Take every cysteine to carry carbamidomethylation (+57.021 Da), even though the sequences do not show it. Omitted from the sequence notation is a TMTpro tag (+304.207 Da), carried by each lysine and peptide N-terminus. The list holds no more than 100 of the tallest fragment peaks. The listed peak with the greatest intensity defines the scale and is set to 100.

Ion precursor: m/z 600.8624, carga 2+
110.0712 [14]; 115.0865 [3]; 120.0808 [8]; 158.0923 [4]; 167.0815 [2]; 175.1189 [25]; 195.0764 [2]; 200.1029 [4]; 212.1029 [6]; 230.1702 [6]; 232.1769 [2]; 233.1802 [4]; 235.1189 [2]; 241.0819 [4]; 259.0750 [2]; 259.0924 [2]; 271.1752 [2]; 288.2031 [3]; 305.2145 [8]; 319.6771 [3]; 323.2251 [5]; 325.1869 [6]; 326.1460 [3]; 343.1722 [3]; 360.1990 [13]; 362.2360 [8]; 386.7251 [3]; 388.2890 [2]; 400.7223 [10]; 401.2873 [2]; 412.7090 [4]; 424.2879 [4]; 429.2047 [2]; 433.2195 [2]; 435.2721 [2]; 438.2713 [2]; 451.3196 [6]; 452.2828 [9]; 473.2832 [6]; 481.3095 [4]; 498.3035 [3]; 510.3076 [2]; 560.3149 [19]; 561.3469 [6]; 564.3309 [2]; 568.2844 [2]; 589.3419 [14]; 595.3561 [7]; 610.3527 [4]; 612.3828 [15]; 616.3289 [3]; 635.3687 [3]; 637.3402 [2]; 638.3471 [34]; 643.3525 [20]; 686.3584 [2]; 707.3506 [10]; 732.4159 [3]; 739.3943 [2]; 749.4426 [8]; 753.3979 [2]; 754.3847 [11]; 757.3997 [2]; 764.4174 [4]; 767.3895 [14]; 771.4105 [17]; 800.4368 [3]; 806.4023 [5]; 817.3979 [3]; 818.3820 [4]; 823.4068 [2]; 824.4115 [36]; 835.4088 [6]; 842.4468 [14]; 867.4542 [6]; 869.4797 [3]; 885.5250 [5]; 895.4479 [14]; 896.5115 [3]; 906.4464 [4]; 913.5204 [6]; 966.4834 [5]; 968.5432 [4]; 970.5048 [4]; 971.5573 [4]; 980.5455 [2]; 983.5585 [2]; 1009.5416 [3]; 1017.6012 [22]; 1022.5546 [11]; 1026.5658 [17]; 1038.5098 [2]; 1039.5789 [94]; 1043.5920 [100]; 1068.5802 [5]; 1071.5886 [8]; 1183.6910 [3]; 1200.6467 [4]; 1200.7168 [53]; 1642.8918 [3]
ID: FHPNLLR
Estimated confidence: 90%
Next best: none
Modifications: only the fixed ones
Elemental formula: C50[13C]7H90N14[15N]2O12
Calculated mass: 1199.7100 Da
Intensity explained: 24%
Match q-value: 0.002
Protein's organism: Rattus norvegicus
Fragment annotation:
m/z 110.0712: imm H
m/z 120.0808: imm F
m/z 158.0923: y1-NH3
m/z 175.1189: y1
m/z 271.1752: y2-NH3
m/z 288.2031: y2
m/z 305.2145: intact tag
m/z 400.7223: b4²⁺
m/z 401.2873: y3
m/z 424.2879: a1
m/z 452.2828: b1
m/z 498.3035: y4-NH3
m/z 561.3469: a2
m/z 589.3419: b2
m/z 595.3561: y5-NH3
m/z 612.3828: y5
m/z 732.4159: y6-NH3
m/z 749.4426: y6
m/z 800.4368: b4
m/z 885.5250: a5
m/z 913.5204: b5
m/z 1200.7168: precursor

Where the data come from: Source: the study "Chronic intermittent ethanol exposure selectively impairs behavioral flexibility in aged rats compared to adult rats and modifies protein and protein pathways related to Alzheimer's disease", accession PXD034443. Species sampled: Rattus norvegicus. Recorded for this sample: material: hippocampus; time: aged (70 weeks old at start); tmt mix: ethanol gavage and water gavage rats; fraction: 15. For digestion, trypsin was used. Instrument used: Q Exactive HF.